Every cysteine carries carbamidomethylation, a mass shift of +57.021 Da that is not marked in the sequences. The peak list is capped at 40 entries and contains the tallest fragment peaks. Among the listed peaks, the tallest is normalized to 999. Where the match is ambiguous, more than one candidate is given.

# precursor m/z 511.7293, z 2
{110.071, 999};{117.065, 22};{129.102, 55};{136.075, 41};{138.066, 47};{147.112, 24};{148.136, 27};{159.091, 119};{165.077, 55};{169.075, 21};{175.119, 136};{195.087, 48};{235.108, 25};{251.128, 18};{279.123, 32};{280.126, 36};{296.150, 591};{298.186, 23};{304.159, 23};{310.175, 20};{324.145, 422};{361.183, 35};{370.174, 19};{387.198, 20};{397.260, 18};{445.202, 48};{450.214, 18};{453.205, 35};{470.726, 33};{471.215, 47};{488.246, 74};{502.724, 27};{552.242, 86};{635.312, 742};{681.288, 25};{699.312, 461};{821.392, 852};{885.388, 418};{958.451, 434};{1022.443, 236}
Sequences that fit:
1. HWFTM[Oxidation]ER | firm
Mods: oxidation on M5; Calculated mass: 1021.4440 Da; Mass error: +0.1 ppm; Explained intensity: 82%; Bond coverage: 5 of 6; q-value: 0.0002; Neutral mass: 1021.444 Da
Fragment annotation:
- 175.12: y1 +R
- 304.16: y2 +E
- 552.24: y4 +TM[Oxidation]
- 699.31: y5 +F
- 885.39: y6 +W
- 324.15: b2 +HW
- 471.22: b3 +F
- 387.20: y3-CH4SO
- 488.25: y4-CH4SO
- 635.31: y5-CH4SO
- 821.39: y6-CH4SO
- 453.21: b3-H2O
- 296.15: a2
- 502.72: precursor-H2O^2+
- 1022.44: precursor
- 110.07: immonium H
- 159.09: immonium W

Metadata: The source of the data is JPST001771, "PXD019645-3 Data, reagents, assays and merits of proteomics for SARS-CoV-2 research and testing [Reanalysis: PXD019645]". Protease: trypsin. Mass spectrometer used: Orbitrap Fusion Lumos.